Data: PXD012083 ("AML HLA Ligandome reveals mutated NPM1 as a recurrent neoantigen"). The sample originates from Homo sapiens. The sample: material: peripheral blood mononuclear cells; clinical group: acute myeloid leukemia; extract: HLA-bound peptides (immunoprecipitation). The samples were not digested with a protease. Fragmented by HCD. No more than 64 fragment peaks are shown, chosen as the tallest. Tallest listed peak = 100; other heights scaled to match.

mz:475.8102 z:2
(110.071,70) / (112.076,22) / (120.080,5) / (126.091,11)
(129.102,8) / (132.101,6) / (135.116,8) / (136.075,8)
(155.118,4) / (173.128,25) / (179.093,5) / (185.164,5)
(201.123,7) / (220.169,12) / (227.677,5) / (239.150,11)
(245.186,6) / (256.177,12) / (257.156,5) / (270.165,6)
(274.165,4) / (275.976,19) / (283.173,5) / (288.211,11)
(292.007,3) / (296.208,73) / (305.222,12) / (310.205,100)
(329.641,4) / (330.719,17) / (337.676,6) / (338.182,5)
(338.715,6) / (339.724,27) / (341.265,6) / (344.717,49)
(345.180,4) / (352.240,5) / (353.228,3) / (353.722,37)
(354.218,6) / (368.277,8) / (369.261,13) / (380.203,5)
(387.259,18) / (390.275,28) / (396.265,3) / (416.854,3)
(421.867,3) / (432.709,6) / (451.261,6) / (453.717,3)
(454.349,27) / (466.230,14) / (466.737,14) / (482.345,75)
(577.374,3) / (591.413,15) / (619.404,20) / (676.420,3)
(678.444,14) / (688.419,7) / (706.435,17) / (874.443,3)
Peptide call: VRIIHSLI - 99%
PTMs: none
Formula: C44H79N13O10
Theoretical neutral mass: 949.6073 Da
Precursor error: -1.5 ppm
Intensity explained: 55%
Matched peaks: 132.10 = y1, 245.19 = y2, 256.18 = b2, 369.26 = b3, 482.35 = b4, 619.40 = b5, 310.21 = b5++, 706.44 = b6, 353.72 = b6++, 239.15 = b2-NH3, 688.42 = b6-H2O, 344.72 = b6-H2O++, 341.27 = a3, 454.35 = a4, 591.41 = a5, 678.44 = a6, 173.13 = internal-SL-CO, 201.12 = internal-SL, 338.18 = internal-IHS, 110.07 = immonium H